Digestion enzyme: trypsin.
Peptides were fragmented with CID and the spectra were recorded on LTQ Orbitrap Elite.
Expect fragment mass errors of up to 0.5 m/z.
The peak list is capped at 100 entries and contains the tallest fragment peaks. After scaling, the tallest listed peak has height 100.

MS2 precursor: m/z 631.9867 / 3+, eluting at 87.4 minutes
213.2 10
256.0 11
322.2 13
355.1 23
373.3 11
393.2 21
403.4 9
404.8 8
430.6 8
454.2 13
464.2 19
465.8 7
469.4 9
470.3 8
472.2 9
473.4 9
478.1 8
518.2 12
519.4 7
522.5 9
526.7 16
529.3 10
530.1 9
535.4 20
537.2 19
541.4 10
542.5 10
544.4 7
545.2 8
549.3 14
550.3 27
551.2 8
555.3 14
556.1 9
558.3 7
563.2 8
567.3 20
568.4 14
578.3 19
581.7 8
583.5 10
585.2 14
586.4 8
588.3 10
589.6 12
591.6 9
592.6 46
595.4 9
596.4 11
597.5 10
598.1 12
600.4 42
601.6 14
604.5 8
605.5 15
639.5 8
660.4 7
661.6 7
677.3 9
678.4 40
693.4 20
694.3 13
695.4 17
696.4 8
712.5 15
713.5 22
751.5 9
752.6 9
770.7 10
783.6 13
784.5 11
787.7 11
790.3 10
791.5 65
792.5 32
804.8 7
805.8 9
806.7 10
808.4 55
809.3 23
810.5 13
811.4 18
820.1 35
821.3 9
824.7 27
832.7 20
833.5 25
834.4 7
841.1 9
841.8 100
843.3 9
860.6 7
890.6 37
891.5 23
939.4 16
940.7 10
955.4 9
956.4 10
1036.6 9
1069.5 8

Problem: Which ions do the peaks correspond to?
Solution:
322.2  y2
393.2  y3
464.2  y4
578.3  y5
693.4  y6
808.4  y7
955.4  y8
478.1  y8++
1069.5  y9
677.3  y11++
805.8  y14++
841.8  y15++
213.2  b2
541.4  b6
712.5  b7
751.5  b14++
860.6  b16++
790.3  y7-H2O
592.6  b11-H2O++
809.3  y7 isotope

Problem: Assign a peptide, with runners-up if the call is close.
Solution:
- LVAADAK(carb)LNFDDNAAFR, probability 90%

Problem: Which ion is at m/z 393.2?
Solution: You are looking at y3 at m/z 393.2, which corresponds to the last 3 residues (AFR), charge 1+.

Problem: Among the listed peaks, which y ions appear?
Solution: y2, y3, y4, y5, y6, y7, y8, y9, y11, y14 and y15.